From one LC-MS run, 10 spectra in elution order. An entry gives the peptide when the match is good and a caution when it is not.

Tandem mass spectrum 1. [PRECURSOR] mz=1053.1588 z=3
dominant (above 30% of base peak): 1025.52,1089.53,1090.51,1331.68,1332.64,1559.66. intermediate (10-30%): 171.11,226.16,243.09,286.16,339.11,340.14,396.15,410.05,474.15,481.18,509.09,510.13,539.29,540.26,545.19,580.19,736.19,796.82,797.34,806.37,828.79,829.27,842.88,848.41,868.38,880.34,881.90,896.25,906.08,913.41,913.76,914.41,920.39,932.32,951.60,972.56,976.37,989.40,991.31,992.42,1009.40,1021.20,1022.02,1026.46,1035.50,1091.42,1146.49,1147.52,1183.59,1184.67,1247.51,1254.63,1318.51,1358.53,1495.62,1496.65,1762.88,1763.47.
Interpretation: GGAGPP(ox)GPEGGKGAAGPP(ox)GPP(ox)GAAGTP(ox)GLQGM(ox)P(ox)GER
Certainty: 0.35
Alternatives: something unlisted [0.65]
Fragment annotation:
  243.09 b4
  286.16 y2-H2O
  340.14 b5
  474.15 y4
  736.19 b9
  806.37 y7
  828.79 y17++
  914.41 y19++
  920.39 b23++
  972.56 y32+++
  976.37 y9
  1035.50 b13
  1089.53 y10
  1247.51 y12
  1318.51 y13
  1331.68 b17
  1332.64 b17 M+1
  1559.66 y16

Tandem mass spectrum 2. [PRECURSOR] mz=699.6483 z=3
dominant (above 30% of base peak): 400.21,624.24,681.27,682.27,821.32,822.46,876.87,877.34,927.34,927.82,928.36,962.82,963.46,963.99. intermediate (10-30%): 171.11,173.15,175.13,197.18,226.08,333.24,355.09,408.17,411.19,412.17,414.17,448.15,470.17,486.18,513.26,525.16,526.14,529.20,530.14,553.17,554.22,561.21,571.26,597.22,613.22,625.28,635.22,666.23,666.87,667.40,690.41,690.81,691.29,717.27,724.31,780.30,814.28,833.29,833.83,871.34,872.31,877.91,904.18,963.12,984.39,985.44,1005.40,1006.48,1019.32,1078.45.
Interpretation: ATATSC(cam)RPC(pam)PC(cam)PYIDASR
Certainty: 0.70
Alternatives: something unlisted [0.30]
Fragment annotation:
  173.15 b2
  175.13 y1
  226.08 b3-H2O
  333.24 y3
  411.19 y7++
  448.15 y4
  561.21 y5
  724.31 y6
  821.32 y7
  822.46 y7 M+1
  833.83 y13++
  877.34 y14++
  927.34 y15++
  962.82 y16++
  1019.32 b9
  1078.45 y9

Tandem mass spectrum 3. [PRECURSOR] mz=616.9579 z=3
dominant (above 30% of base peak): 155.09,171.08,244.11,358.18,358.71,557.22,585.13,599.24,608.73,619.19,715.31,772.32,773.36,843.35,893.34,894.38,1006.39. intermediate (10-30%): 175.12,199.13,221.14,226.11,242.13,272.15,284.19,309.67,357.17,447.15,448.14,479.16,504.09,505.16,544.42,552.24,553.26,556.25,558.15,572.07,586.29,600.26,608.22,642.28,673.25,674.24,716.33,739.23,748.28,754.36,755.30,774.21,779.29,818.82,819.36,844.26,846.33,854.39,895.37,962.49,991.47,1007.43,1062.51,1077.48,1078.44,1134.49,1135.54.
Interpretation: GPP(ox)GPM(ox)GPP(ox)GLAGPP(ox)GESGR
Certainty: 0.25
Alternatives: GPP(ox)GP(ox)M(ox)GPPGLAGPP(ox)GESGR [0.10]; GP(ox)P(ox)GPM(ox)GPPGLAGPP(ox)GESGR [0.05]; GPP(ox)GP(ox)MGPP(ox)GLAGPP(ox)GESGR [0.05]; something unlisted [0.55]
The site of the modification is ambiguous.
Fragment annotation under the best match:
  155.09 b2
  175.12 y1
  309.67 y6++
  358.18 y7++
  447.15 b10++
  448.14 y4
  505.16 y5
  608.22 b7-H2O
  673.25 b15++
  715.31 y7
  716.33 y7 M+1
  755.30 y8-NH3
  772.32 y8
  773.36 y8 M+1
  843.35 y9
  844.26 y9 M+1
  893.34 b10
  894.38 b10 M+1
  1006.39 b11
  1077.48 b12
  1134.49 b13
  1135.54 b13 M+1

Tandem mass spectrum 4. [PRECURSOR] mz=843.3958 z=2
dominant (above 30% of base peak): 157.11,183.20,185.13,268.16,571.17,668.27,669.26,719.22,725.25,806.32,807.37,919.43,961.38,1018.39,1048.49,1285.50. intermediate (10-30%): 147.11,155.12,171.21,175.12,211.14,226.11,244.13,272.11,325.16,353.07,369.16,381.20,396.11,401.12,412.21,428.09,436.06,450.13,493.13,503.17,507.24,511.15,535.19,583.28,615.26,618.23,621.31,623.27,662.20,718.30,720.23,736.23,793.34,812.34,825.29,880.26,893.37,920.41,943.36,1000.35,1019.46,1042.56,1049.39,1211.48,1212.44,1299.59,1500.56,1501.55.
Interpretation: ALSDSYELSTDLQDK via the M+1 peak
Certainty: 0.50
Alternatives: something unlisted [0.50]
Fragment annotation:
  147.11 y1
  157.11 a2
  185.13 b2
  244.13 a3 or y2-H2O
  272.11 b3
  369.16 b4-H2O
  503.17 y4
  618.23 y5
  719.22 y6
  720.23 y6 M+1
  806.32 y7
  807.37 y7 M+1
  919.43 y8
  920.41 y8 M+1
  1048.49 y9
  1211.48 y10
  1500.56 y13
  1501.55 y13 M+1

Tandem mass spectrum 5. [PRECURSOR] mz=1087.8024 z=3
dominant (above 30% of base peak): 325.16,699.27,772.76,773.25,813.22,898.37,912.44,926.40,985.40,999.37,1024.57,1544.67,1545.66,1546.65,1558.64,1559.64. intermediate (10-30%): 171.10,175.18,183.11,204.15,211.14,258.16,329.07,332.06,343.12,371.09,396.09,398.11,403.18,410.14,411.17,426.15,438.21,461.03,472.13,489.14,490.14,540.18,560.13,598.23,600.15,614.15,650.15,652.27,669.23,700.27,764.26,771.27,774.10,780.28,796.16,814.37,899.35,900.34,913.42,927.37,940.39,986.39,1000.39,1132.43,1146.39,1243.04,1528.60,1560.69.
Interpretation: GTSEDC(cam)QPC(cam)AC(pam)PLNIPSNNFSPTC(cam)HLDR
Certainty: 0.35
Alternatives: something unlisted [0.65]
Fragment annotation:
  175.18 y1
  403.18 y3
  472.13 b5-H2O
  540.18 y4
  650.15 b6
  772.76 y13++
  898.37 y7
  899.35 y7 M+1
  985.40 y8
  986.39 y8 M+1
  999.37 b18-H2O++
  1132.43 y9
  1243.04 y21++
  1544.67 y13
  1545.66 y13 M+1

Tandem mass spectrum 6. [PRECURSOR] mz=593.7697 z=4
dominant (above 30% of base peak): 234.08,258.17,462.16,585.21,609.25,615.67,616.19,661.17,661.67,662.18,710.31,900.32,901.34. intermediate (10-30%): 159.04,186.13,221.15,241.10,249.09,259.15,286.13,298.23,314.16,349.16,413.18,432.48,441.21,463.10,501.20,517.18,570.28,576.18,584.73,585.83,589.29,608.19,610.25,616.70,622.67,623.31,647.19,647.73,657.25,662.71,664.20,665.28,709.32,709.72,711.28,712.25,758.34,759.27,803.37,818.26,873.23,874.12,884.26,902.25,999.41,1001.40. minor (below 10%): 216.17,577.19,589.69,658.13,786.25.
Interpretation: YSEHFSIHC(cam)C(cam)PPFTFLN(deam)SK
Certainty: 0.98
Elemental formula: C108H150N26O31S2 | Calculated monoisotopic mass: 2371.0402 Da | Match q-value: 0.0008 | Species: Homo sapiens
Fragment annotation:
  234.08 y2
  349.16 y3
  462.16 y4
  463.10 y4 M+1
  501.20 b8++
  517.18 b4
  589.29 p-H2O++++
  609.25 y5
  610.25 y5 M+1
  661.67 b10++
  664.20 b5
  709.72 b11++
  710.31 y6
  711.28 y6 M+1
  758.34 b12++
  1001.40 b8

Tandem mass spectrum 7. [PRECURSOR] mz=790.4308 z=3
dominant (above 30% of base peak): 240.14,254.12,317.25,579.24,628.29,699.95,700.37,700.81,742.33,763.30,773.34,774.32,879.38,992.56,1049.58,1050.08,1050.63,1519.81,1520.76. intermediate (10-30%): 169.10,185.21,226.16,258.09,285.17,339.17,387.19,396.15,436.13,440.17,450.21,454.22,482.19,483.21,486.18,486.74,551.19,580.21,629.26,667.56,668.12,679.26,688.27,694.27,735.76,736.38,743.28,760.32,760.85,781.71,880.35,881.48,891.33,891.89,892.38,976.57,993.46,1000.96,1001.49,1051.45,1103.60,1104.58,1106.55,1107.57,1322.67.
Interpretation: GTLPPAALEPQ(deam)TTVIHNPVDGIK
Certainty: 0.80
Alternatives: something unlisted [0.20]
Fragment annotation:
  185.21 b4++
  254.12 b3-H2O
  317.25 y3
  440.17 y8++
  628.29 y6
  629.26 y6 M+1
  700.37 y20+++
  742.33 y7
  743.28 y7 M+1
  760.32 y14++
  879.38 y8
  880.35 y8 M+1
  992.56 y9
  993.46 y9 M+1
  1001.49 y19++
  1049.58 y20++
  1106.55 y21++
  1519.81 y14
  1520.76 y14 M+1

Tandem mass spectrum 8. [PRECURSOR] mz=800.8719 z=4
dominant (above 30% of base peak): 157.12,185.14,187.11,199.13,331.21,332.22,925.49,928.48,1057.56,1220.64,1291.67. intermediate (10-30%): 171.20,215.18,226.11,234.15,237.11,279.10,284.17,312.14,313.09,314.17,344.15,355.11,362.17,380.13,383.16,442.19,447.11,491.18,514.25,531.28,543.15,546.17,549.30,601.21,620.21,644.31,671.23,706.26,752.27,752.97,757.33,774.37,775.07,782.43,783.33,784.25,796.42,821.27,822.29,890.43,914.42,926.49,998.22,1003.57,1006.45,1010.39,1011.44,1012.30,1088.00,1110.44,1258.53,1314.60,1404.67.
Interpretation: SPQETYDVYC(cam)YVDH(ox)LDGDVFHLTVPSK
Certainty: 0.60
Alternatives: something unlisted [0.40]
Fragment annotation:
  157.12 a2
  185.14 b2
  234.15 y2
  331.21 y3
  442.19 b4
  514.25 y5-NH3 or y9++
  531.28 y5
  543.15 b5
  644.31 y6
  706.26 b6
  796.42 p-H2O++++
  821.27 b7
  822.29 b7 M+1
  928.48 y8
  1006.45 y25+++
  1314.60 y12

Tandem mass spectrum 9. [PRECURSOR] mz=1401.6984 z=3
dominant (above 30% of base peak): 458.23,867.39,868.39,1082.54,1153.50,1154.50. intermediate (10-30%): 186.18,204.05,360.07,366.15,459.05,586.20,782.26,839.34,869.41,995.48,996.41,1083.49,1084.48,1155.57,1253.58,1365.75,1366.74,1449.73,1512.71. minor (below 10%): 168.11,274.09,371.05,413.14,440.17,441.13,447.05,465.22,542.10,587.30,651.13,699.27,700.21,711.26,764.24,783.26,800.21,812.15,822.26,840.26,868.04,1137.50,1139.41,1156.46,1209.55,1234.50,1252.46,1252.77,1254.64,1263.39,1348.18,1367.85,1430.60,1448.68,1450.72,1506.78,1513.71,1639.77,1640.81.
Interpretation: YTLSYTAGPQGSPLSDPDVQITGNNIM(ox)LVASQPALQGPER via the M+1 peak
Certainty: 0.35
Alternatives: YTLSYTAGPQGSPLSDPDVQITGNNIM(ox)LVASQ(deam)PALQGPER [0.30]; YTLSYTAGPQGSPLSDPDVQITGNNIM(ox)LVASQPALQ(deam)GPER [0.15]; something unlisted [0.20]
Fragment annotation under the best match:
  360.07 b3-H2O
  440.17 y4-H2O
  441.13 y4-NH3
  458.23 y4
  459.05 y4 M+1
  465.22 b4
  586.20 y5
  587.30 y5 M+1
  699.27 y6
  711.26 b6-H2O
  782.26 b7-H2O
  800.21 b7
  839.34 b8-H2O
  840.26 b8-H2O M+1
  867.39 y8
  995.48 y9
  1082.54 y10
  1083.49 y10 M+1
  1137.50 b22-H2O++
  1139.41 b11
  1153.50 y11
  1154.50 y11 M+1
  1209.55 b12-NH3
  1252.46 y12
  1365.75 y13
  1366.74 y13 M+1
  1512.71 y14
  1513.71 y14 M+1

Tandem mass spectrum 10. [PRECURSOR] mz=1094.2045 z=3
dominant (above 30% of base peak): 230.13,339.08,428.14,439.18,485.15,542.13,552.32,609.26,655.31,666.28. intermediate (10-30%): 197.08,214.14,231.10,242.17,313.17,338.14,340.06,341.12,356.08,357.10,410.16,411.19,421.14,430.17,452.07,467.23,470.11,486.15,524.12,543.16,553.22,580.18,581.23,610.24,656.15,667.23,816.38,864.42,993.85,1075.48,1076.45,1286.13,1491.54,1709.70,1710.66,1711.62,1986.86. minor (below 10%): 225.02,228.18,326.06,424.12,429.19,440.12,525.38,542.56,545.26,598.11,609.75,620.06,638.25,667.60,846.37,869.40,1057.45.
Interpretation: QINLELYASYVYLSMSYYFDRDDVALK via the M+1 peak
Certainty: 0.40
Alternatives: something unlisted [0.60]
Fragment annotation:
  214.14 a2
  242.17 b2
  313.17 y3-H2O
  338.14 b3-H2O
  339.08 b3-NH3
  356.08 b3
  430.17 y4
  545.26 y5
  580.18 b5-H2O
  581.23 b5-NH3
  816.38 y7
  846.37 y14-H2O++ or a7
  993.85 y16++
  1491.54 y12
  1709.70 y14
  1710.66 y14 M+1

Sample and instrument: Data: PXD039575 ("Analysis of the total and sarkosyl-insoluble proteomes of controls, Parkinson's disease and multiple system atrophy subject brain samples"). The sample analysed here came from Homo sapiens. The proteins underwent trypsin digestion. MS instrument: Orbitrap Fusion Lumos | fragmentation: HCD. MS2 resolution: low (0.5 m/z tolerance).